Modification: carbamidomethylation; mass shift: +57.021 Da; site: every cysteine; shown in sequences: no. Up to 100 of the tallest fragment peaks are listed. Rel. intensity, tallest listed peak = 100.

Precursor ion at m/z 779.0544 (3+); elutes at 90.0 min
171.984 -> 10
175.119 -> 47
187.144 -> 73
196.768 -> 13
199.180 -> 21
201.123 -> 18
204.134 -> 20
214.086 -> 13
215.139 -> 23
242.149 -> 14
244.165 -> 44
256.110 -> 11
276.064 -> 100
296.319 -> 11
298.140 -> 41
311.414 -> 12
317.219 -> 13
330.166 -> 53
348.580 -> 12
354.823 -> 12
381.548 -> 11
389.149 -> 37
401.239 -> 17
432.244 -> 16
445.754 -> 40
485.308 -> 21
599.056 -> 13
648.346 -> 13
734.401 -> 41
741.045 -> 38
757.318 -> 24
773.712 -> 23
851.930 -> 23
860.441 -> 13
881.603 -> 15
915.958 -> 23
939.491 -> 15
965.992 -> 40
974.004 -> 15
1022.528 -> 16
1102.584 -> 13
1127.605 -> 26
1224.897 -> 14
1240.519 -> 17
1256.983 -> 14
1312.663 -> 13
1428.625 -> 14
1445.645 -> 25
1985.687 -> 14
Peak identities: 175.119 is y_1 +R, 734.401 is y_6, 445.754 is y_7^2+ +R, 1102.584 is y_9 +PD, 860.441 is y_14^2+, 974.004 is y_16^2+ +VQ, 276.064 is b_2 +DC, 389.149 is b_3 +I, 1445.645 is b_12, 851.930 is y_14-NH3^2+, 915.958 is y_15-NH3^2+, 1428.625 is b_12-NH3
Leading candidate: DCIVQLCTSRPDRPMAFLR (fairly confident, 90%)
PTMs: only the fixed ones
Precursor error: +0.8 ppm
Explained intensity: 34%
Bond coverage: 7 of 18

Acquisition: The biological material was derived from Dicentrarchus labrax. Sample details: material: liver; time: 85 days of feeding. Digestion of the proteins employed trypsin. The instrument used was Q Exactive.